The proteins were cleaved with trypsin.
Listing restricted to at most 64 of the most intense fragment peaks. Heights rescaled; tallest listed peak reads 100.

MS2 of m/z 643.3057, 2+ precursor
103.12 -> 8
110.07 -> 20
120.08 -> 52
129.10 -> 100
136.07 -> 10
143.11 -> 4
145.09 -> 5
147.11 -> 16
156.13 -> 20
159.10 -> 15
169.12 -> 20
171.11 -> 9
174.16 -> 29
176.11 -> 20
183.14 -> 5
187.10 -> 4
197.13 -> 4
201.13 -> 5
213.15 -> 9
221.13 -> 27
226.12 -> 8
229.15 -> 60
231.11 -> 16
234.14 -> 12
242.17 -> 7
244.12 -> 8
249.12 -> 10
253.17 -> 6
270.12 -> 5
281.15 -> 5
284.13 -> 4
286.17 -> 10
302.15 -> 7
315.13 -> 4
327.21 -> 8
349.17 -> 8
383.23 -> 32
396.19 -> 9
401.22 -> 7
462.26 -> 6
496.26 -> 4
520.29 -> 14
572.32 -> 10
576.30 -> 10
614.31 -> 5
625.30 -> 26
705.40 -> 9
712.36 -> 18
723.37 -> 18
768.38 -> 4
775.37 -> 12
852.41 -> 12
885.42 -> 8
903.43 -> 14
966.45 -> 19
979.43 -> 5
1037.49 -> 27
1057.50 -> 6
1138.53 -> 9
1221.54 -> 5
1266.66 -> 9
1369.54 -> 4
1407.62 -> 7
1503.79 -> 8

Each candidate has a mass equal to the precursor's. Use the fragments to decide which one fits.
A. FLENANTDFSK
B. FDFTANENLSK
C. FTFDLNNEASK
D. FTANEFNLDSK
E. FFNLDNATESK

(D)

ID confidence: 0.99
Labelled peaks: immonium F 120.08; y1-H2O 129.10; y1 147.11; a2 221.13; b2-H2O 231.11; y2 234.14; b2 249.12; b3-H2O 302.15; int(ANE) 315.13; y3 349.17; y4 462.26; y5 576.30; y6 723.37; y7 852.41; y8 966.45; y9 1037.49; y10 1138.53